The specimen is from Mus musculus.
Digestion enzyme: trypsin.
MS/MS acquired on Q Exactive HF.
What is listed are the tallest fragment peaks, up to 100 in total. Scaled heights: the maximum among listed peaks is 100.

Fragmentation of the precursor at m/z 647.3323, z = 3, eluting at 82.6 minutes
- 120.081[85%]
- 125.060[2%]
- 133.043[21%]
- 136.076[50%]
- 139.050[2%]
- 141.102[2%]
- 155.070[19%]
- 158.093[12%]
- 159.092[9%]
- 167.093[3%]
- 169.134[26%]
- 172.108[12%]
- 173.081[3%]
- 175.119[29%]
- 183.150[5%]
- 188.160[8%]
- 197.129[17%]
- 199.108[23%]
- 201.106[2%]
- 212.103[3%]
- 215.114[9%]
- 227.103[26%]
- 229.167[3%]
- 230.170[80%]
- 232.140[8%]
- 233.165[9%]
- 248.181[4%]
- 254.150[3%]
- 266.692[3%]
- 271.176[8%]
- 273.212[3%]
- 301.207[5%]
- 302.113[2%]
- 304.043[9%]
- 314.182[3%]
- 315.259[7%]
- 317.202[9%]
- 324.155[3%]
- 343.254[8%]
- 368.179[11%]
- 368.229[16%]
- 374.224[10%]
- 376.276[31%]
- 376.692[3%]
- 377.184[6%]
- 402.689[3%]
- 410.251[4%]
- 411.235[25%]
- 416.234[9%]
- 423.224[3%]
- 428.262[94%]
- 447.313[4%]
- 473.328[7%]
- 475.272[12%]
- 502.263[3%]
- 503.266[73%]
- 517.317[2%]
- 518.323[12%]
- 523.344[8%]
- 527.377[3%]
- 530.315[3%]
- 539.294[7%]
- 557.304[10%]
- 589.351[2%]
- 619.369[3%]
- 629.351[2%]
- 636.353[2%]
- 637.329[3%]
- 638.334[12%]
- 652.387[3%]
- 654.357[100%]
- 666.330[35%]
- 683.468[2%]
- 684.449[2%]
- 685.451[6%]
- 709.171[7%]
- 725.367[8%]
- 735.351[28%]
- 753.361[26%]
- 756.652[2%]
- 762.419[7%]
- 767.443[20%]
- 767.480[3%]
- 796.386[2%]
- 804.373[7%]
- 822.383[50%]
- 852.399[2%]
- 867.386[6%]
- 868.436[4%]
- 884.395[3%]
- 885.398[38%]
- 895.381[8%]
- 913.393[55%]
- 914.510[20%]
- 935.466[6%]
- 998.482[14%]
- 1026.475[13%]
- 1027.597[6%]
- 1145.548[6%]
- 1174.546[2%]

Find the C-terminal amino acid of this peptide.
It is arginine (R).

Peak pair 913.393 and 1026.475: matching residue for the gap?
Between the peaks lies a gap of 113.082, matching leucine or isoleucine (L/I), for which the residue mass is 113.084.

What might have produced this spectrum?
(+229.16)-SGEYSC(+57.02)IFLPEPVGR - 99%

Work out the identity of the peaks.
y1 175.119, y2 232.140, y4 428.262, y5 557.304, y6 654.357, y7 767.443, y8 914.510, y9 1027.597, b1 317.202, b2 374.224, b3 503.266, b4 666.330, b5 753.361, b6 913.393, b7 1026.475, y1-NH3 158.093, y2-NH3 215.114, y3-NH3 314.182, y4-H2O 410.251, y4-NH3 411.235, y5-H2O 539.294, y6-H2O 636.353, y6-NH3 637.329, b5-H2O 735.351, b6-H2O 895.381, a3 475.272, a4 638.334, a5 725.367, a6 885.398, a7 998.482, int. PV-CO 169.134, int. PV 197.129, int. PE-CO 199.108, int. PE 227.103, int. PVG 254.150, int. PEP 324.155, int. PEPV 423.224, immonium F 120.081, immonium C(cam) 133.043, immonium Y 136.076, cleaved tag 230.170

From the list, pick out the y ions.
y1, y2, y4, y5, y6, y7, y8 and y9.

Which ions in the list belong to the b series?
b1, b2, b3, b4, b5, b6 and b7.

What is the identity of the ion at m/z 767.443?
The m/z 767.443 peak is y7, meaning the last 7 residues (LPEPVGR), charge 1+.